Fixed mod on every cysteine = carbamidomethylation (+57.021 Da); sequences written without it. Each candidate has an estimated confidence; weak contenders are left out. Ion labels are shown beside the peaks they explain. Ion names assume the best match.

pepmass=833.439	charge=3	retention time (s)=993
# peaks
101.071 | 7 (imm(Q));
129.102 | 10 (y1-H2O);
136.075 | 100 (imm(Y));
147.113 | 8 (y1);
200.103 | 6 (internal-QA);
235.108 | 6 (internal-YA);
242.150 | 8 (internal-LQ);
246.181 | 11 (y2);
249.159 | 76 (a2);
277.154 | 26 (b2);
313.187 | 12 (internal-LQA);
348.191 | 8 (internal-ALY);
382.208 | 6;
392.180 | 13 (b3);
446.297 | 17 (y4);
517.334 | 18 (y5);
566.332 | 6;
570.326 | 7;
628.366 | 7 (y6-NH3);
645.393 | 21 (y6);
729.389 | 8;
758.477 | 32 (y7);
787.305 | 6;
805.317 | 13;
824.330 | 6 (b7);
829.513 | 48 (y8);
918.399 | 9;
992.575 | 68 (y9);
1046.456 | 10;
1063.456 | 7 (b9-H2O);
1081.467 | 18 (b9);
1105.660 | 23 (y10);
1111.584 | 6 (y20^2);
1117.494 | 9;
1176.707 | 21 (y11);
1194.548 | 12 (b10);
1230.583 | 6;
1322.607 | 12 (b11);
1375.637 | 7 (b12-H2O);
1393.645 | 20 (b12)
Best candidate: YLDSDTEKELQALYALQASIVK (high)
Mods: none; Calculated mass: 2497.2952 Da; Backbone bonds with an ion: 15 of 21; Neutral mass: 2497.295 Da

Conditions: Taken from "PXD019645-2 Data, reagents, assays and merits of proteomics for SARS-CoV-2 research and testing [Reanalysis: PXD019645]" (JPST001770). Protein digestion was performed with trypsin. Acquired on Orbitrap Fusion Lumos.